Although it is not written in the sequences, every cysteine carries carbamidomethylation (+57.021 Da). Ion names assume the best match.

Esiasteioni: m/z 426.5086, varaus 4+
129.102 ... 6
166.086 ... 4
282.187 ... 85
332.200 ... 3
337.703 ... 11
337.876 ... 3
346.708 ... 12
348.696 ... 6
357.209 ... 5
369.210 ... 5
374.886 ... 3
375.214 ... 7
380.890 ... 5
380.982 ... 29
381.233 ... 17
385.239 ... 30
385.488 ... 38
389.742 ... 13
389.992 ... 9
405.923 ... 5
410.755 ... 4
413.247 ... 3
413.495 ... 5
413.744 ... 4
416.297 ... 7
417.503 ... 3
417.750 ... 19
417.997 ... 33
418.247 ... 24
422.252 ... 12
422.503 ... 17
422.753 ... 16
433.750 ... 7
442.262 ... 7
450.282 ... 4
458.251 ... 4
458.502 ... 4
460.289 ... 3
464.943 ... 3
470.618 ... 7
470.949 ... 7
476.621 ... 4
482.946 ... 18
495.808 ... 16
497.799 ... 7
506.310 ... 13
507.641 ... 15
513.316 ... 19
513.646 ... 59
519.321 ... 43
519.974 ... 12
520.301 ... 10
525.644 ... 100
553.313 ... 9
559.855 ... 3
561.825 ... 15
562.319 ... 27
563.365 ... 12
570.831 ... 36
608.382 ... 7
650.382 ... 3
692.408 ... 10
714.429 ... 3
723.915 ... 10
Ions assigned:
y1 +F	166.086
y3 +RK	450.282
y4 +I	563.365
y4^2+	282.187
y5 +E	692.408
y5^2+	346.708
y6^2+ +K	410.755
y7^2+ +V	460.289
y8^2+ +A	495.808
y9^2+ +K	559.855
y10^2+ +P	608.382
y10^3+	405.923
y12^2+ +CA	723.915
y12^3+	482.946
y13^3+ +K	525.644
b2^2+ +KK	129.102
b6^2+	357.209
b8^2+ +AV	442.262
b9^2+ +K	506.310
b9^3+	337.876
b10^2+ +E	570.831
b10^3+	380.890
b12^3+ +IR	470.618
b13^3+ +K	513.316
y5-H2O^2+	337.703
b6-NH3^2+	348.696
b8-NH3^2+	433.750
b9-NH3^2+	497.799
b10-H2O^2+	561.825
b10-NH3^2+	562.319
prec-NH3^4+	422.252
prec-NH3^4+ iso1	422.503
prec-NH3^4+ iso2	422.753
b12^3+ iso1	470.949
Putative IDs: {"KKCAPKAVKEIRKF": 0.99}
Elemental formula: C77H135N23O18S
Calculated monoisotopic mass: 1702.0076 Da
Error: -1.4 ppm
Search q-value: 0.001

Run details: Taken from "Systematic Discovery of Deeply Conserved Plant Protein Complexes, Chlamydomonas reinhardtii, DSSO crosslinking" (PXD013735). Sample species: Chlamydomonas reinhardtii. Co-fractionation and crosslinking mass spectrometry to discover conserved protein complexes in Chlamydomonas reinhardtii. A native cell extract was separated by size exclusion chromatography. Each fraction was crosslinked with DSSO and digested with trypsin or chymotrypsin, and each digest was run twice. Recorded for this sample: run type: fraction series; strain: UTEX 90; material: whole-cell native extract; treatment: DSSO crosslinking (0.5 mM, 1 hour); extract: size exclusion chromatography fraction of native extract; fraction: SEC fraction 19. The proteins underwent chymotrypsin digestion. Acquisition details: instrument Orbitrap Fusion Lumos, fragmentation CID.